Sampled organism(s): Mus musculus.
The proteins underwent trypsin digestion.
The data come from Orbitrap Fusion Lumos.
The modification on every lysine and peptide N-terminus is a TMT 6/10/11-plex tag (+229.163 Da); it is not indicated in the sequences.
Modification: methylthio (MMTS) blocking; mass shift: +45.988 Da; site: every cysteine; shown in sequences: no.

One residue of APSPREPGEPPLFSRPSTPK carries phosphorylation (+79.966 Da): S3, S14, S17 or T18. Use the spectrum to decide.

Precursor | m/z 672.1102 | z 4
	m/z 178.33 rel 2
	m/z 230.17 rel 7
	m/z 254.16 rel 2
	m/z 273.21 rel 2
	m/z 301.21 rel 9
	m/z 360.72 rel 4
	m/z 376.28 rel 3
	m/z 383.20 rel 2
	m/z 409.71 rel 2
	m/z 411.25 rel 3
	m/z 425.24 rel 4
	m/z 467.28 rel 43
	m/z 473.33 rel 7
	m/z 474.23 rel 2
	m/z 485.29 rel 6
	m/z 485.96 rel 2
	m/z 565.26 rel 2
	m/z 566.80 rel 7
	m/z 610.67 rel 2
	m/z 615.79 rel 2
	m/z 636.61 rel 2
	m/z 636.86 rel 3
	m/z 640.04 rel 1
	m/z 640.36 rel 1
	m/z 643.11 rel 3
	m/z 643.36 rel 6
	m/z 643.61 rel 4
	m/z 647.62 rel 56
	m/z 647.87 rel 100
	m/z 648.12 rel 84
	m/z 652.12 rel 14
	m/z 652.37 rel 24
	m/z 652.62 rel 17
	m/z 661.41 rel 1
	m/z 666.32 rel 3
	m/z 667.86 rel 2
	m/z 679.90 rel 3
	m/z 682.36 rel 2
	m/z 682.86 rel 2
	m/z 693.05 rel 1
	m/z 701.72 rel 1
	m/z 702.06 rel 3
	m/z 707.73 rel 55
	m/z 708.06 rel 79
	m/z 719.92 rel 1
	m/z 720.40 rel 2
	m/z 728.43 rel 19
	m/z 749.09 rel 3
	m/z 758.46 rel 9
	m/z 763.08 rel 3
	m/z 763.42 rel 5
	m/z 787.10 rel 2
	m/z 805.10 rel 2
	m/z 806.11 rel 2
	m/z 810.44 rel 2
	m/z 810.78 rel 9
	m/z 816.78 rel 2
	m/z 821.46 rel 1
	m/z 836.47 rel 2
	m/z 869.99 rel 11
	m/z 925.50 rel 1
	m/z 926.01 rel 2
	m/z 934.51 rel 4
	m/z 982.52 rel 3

Answer: S3 (APS[Phospho]PREPGEPPLFSRPSTPK). The site that agrees with y17+++ at 707.73, y11++ at 728.43 and y14++ at 869.99 is S3 and not S14. The ion evidence from y17+++ at 707.73, y11++ at 728.43 and y14++ at 869.99 matches a modified S3 and not a modification on S17. ion(s): y17+++ at 707.73, y11++ at 728.43 and y14++ at 869.99 | fits: S3 | does not fit: T18.

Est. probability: 99%
Fragment assignments:
230.17  cleaved tag
273.21  a1+
301.21  b1+
360.72  b5-H3PO4++
376.28  y1+
383.20  int. PRE
409.71  b5++
425.24  b6-H3PO4++
467.28  b3-H3PO4+
473.33  y2+
474.23  b6++
485.96  y11+++
565.26  b3+
566.80  b9-H3PO4++
615.79  b9++
647.62  precursor-H3PO4++++
647.87  precursor-H3PO4++++ M+1
648.12  precursor-H3PO4++++ M+2
661.41  y4+
666.32  int. PREPGE
667.86  precursor-NH3++++
679.90  y10++
707.73  y17+++
708.06  y17+++ M+1
719.92  y11-NH3++
720.40  b12-H3PO4++
728.43  y11++
758.46  y5+
821.46  y13++
869.99  y14++
925.50  y15-H2O++
926.01  y15-NH3++
934.51  y15++